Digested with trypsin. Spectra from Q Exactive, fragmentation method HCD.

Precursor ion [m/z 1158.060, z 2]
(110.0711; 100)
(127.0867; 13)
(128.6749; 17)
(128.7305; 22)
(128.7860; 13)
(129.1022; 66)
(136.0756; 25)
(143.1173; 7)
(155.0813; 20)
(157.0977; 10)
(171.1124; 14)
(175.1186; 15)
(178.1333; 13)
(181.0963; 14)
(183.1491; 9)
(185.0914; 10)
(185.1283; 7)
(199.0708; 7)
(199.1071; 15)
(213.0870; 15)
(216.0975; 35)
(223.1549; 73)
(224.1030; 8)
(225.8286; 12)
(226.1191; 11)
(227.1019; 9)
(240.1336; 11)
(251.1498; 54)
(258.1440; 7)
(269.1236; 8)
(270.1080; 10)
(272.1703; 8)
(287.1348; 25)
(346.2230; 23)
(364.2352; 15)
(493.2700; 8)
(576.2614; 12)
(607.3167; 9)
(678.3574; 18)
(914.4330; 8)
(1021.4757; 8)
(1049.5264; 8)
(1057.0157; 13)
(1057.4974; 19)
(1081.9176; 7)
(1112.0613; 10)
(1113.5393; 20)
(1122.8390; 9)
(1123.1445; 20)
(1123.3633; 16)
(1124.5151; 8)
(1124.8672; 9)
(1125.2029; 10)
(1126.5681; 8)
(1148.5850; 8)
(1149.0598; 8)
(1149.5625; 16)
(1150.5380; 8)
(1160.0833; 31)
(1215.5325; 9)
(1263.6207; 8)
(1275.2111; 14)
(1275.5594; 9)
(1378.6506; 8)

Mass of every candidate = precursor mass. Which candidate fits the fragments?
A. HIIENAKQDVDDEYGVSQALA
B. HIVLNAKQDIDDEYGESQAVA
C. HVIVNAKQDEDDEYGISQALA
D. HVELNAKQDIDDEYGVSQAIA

A, that is, HIIENAKQDVDDEYGVSQALA. Matched b and y ion counts: 12 for A, 2 for B, 3 for C and 6 for D.

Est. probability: 99%
Peak annotations:
ion	m/z
b2	251.1498
b3	364.2352
b4	493.2700
b5	607.3167
b6	678.3574
b9	1049.5264
b10	1148.5850
b11	1263.6207
b12	1378.6506
b18^2	1021.4757
b19^2	1057.0157
b20^2	1113.5393
y2-H2O	185.1283
b3-H2O	346.2230
a2	223.1549
precursor-H2O^2	1149.0598
precursor-NH3^2	1149.5625
int(SQA-H2O)	269.1236
int(SQA)	287.1348
imm. H	110.0711
imm. Y	136.0756